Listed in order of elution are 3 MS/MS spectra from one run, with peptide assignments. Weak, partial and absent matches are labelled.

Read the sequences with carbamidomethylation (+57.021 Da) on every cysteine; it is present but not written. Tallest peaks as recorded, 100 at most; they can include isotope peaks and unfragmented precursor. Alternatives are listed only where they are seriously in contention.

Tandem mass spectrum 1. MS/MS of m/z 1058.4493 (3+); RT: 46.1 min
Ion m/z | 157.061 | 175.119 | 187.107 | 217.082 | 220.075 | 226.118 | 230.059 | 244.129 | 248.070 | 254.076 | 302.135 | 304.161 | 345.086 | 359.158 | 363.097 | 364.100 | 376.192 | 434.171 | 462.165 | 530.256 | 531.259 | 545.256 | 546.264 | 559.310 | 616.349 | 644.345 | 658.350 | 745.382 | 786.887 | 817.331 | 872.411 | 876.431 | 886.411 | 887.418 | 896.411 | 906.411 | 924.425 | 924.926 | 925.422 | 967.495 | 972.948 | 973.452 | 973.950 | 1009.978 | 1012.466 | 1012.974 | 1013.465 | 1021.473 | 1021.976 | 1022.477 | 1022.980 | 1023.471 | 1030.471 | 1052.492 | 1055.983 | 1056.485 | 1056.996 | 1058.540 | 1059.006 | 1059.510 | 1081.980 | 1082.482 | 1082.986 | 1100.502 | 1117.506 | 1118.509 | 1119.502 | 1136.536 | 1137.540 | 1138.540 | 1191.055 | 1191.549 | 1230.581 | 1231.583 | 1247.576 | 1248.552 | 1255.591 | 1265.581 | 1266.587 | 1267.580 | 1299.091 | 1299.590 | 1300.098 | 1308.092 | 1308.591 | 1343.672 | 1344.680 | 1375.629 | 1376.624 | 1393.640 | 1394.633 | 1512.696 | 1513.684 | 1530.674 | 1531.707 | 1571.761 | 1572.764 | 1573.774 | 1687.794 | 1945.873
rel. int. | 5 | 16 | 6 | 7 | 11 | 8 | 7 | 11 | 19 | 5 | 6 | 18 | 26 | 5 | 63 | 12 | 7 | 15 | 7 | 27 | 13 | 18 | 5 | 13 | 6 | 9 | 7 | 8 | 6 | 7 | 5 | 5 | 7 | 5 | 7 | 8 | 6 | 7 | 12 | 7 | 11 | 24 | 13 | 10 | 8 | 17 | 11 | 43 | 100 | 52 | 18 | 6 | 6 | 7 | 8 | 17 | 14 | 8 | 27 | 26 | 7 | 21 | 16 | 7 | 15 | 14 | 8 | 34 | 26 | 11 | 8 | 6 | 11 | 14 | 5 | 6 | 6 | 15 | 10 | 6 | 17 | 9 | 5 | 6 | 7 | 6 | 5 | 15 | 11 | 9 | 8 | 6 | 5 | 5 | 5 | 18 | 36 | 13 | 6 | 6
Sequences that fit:
* CSDVSELSSS(ph)PPGPYHQEPYMSKPEER (confidence 95%)
Intensity explained: 56%
Residues the ladder does not order: C1-S2, S5-E6, L7-S10, G13-H16, P19-Y20, P24-E25
Matched peaks: 175.12 (y1), 304.16 (y2), 530.26 (y4), 658.35 (y5), 745.38 (y6), 876.43 (y7), 1136.54 (y9), 1265.58 (y10), 1393.64 (y11), 924.43 (y15 2+), 972.95 (y16 2+), 1021.47 (y17 2+), 1248.55 (y21 2+), 248.07 (b2), 363.10 (b3), 462.17 (b4), 1247.58 (y10-H2O), 1375.63 (y11-H2O), 1512.70 (y12-H2O), 1012.47 (y17-H2O 2+), 1055.98 (y18-H3PO4 2+), 230.06 (b2-H2O), 345.09 (b3-H2O), 220.08 (a2), 434.17 (a4), 364.10 (b3 isotope), 531.26 (y4 isotope), 924.93 (y15 2+ isotope), 925.42 (y15 2+ 2nd isotope), 1012.97 (y17-H2O 2+ isotope), 1021.98 (y17 2+ isotope), 1022.48 (y17 2+ 2nd isotope), 1022.98 (y17 2+ 3rd isotope), 1056.49 (y18-H3PO4 2+ isotope), 1057.00 (y18-H3PO4 2+ 2nd isotope), 1137.54 (y9 isotope), 1138.54 (y9 2nd isotope), 1266.59 (y10 isotope), 1267.58 (y10 2nd isotope), 1376.62 (y11-H2O isotope), 1394.63 (y11 isotope)
Apparently also in the isolation window: SVDKDPMLLSGTHVMEGSGR, 2+, precursor 1058.51. Ions: 187.11 (b2), 302.14 (b3), 376.19 (y4), 545.26 (b5), 973.45 (y9), 1030.47 (y10), 1117.51 (y11), 1230.58 (y12), 1343.67 (y13), 1571.76 (y15)

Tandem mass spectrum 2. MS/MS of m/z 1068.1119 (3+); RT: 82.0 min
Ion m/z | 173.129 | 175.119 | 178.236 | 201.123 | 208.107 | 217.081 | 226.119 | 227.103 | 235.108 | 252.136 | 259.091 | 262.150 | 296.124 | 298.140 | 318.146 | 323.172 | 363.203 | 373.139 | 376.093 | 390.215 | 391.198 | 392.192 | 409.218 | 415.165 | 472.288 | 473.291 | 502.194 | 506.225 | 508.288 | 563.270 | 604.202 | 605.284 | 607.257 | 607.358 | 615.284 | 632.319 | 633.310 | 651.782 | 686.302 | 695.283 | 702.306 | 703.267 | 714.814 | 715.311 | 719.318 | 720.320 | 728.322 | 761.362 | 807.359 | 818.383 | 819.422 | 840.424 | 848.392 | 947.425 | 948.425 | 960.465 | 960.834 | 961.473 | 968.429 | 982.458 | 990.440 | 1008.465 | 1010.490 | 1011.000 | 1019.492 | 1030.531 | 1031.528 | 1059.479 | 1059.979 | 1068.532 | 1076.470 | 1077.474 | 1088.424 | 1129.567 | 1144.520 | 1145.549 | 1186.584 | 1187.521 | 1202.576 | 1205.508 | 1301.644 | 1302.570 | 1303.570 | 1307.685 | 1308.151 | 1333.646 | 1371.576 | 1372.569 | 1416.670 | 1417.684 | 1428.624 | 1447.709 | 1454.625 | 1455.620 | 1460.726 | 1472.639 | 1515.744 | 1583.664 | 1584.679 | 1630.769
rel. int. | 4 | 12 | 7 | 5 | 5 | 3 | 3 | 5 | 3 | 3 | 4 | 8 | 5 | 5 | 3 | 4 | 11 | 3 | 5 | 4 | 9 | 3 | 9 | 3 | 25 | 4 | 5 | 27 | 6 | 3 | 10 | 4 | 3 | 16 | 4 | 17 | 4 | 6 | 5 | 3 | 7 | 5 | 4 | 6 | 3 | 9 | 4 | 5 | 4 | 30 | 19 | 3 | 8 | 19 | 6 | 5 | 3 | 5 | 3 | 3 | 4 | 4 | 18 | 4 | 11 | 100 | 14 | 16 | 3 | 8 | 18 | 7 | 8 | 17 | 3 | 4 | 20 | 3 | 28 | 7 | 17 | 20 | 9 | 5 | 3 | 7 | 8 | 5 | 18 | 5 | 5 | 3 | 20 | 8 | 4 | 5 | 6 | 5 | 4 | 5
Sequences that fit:
* ISSESFSSLSSDYLETS(ph)PEEEGECPLSR (confidence 85%)
Intensity explained: 27%
Residues the ladder does not order: I1-S2, S3-S17, P25-L26
Matched peaks: 175.12 (y1), 262.15 (y2), 472.29 (y4), 632.32 (y5), 761.36 (y6), 818.38 (y7), 947.43 (y8), 1076.47 (y9), 1205.51 (y10), 1302.57 (y11), 651.78 (y11 2+), 201.12 (b2), 1371.58 (y12-H3PO4), 686.30 (y12-H3PO4 2+), 1472.64 (y13-H3PO4), 720.32 (b7-H2O), 807.36 (b8-H2O), 173.13 (a2), 473.29 (y4 isotope), 948.43 (y8 isotope), 1077.47 (y9 isotope), 1303.57 (y11 isotope), 1372.57 (y12-H3PO4 isotope)
Apparently also in the isolation window: ELGDDCNFGPALGEVGEAMR, 2+, precursor 1068.97. Ions: 848.39 (y8), 961.47 (y9), 1129.57 (y11), 1186.58 (y12), 1447.71 (y14)

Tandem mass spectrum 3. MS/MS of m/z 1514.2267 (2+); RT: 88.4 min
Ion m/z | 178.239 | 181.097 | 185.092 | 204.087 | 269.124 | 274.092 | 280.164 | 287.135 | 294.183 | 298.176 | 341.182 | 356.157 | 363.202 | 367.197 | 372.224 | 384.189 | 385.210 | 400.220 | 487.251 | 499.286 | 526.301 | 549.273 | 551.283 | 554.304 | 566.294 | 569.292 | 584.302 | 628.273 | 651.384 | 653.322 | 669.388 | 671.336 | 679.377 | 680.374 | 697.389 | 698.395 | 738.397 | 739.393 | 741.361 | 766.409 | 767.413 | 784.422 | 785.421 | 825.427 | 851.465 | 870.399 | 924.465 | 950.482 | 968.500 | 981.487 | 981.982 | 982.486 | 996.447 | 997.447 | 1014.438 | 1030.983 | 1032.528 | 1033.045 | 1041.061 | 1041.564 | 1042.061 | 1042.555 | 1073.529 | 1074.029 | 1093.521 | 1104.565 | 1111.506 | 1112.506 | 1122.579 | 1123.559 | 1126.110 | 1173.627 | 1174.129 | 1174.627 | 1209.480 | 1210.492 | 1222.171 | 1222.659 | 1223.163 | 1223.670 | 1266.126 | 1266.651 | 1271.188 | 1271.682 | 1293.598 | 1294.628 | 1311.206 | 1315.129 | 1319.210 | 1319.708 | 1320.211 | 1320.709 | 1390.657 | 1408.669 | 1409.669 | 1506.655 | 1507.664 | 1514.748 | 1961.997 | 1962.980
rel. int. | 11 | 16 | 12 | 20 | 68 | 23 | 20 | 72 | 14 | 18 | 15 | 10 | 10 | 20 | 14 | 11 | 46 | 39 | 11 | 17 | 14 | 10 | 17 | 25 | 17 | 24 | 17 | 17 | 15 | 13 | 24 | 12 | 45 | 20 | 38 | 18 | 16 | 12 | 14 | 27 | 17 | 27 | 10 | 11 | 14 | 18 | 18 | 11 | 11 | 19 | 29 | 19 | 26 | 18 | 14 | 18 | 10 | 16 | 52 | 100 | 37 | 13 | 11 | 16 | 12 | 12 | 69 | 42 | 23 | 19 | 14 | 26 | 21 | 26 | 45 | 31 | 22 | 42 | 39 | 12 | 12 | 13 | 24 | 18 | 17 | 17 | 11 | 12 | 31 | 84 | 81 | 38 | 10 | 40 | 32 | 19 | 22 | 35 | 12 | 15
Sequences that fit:
* GTQLPTVSPSPPVM(ox)IPTVPHT(ph)EYIEGSP (confidence 45%)
* GTQLPTVSPSPPVM(ox)IPTVPHTEYIEGS(ph)P (confidence 40%)
Too few site-determining ions to place the modification firmly.
Matched peaks, assuming the first: 1209.48 (y10), 1506.66 (y13), 287.14 (b3), 400.22 (b4), 697.39 (b7), 784.42 (b8), 968.50 (b10), 185.09 (y2-H2O), 1111.51 (y10-H3PO4), 1408.67 (y13-H3PO4), 981.49 (y18-H3PO4 2+), 1073.53 (y20-H3PO4 2+), 269.12 (b3-H2O), 679.38 (b7-H2O), 766.41 (b8-H2O), 372.22 (a4), 280.16 (PTV-H2O internal), 294.18 (PPV internal), 298.18 (PTV internal), 385.21 (PTVS internal), 554.30 (PPVM(ox)I internal), 569.29 (PTVSPS internal), 698.40 (b7 isotope), 767.41 (b8-H2O isotope), 785.42 (b8 isotope), 981.98 (y18-H3PO4 2+ isotope), 982.49 (y18-H3PO4 2+ 2nd isotope), 1074.03 (y20-H3PO4 2+ isotope), 1112.51 (y10-H3PO4 isotope), 1210.49 (y10 isotope), 1409.67 (y13-H3PO4 isotope), 1507.66 (y13 isotope)

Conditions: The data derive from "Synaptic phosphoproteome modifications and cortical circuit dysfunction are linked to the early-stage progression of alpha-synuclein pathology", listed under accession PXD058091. Species: Mus musculus. Experimental condition: strain: C57; material: sensorimotor cortex homogenate; treatment: alpha-synuclein preformed fibrils; time: 3 months post-injection; extract: phosphopeptide enrichment (PolyMAC). Enzyme used for proteolysis: trypsin. The fragmentation method was HCD, and the measurements were made on Orbitrap Fusion Lumos.